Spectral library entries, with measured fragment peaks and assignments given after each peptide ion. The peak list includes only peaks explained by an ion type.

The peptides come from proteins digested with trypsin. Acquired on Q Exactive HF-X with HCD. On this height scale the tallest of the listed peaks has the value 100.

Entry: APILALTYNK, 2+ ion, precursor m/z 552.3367
822.483,100.00 <y7>
169.100,97.36 <b2>
215.142,73.24 <int LT>
709.398,70.56 <y6>
141.104,58.89 <a2>
183.152,58.25 <int PI-CO>
935.570,42.26 <y8>
282.185,41.48 <b3>
211.147,40.41 <int PI>
638.361,35.67 <y5>
525.275,31.74 <y4>
261.159,27.08 <y2>
516.816,26.39 <y9++>
129.104,25.88 <y1-H2O>
395.271,24.28 <b4>
424.226,23.39 <y3>
197.132,22.41 <int LT-H2O>
324.233,20.98 <int PIL>
147.115,14.20 <y1>
199.183,12.96 <int IL-CO>
367.276,11.81 <a4>
466.311,9.28 <b5>
130.088,6.56 <y1-NH3>
227.179,6.40 <int IL>
298.216,6.30 <int ILA>
136.078,6.02 <immonium Y>
264.175,5.95 <b3-H2O>
254.190,5.80 <a3>
185.131,5.33 <int LA>
620.346,3.97 <y5-H2O>
1032.617,3.93 <y9>
379.164,3.75 <int TYN>
804.471,3.73 <y7-H2O>
286.180,3.70 <int ALT>
Est. probability: 0.99

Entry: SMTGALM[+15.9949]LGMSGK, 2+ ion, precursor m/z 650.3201
191.088,100.00 <a2>
1081.547,77.16 <y11>
219.083,64.17 <b2>
129.104,59.62 <y1-H2O>
147.115,52.11 <y1>
980.502,47.25 <y10>
479.235,44.60 <y5>
739.358,43.81 <y7>
291.171,40.21 <y3>
592.321,38.14 <y6>
852.445,36.98 <y8>
204.137,35.15 <y2>
230.117,26.27 <int TGA>
1017.556,26.02 <y11-CH4SO>
130.088,24.71 <y1-NH3>
916.506,24.44 <y10-CH4SO>
541.280,23.49 <y11++>
187.110,18.15 <y2-NH3>
641.308,18.10 <precursor-H2O++>
Est. probability: 0.99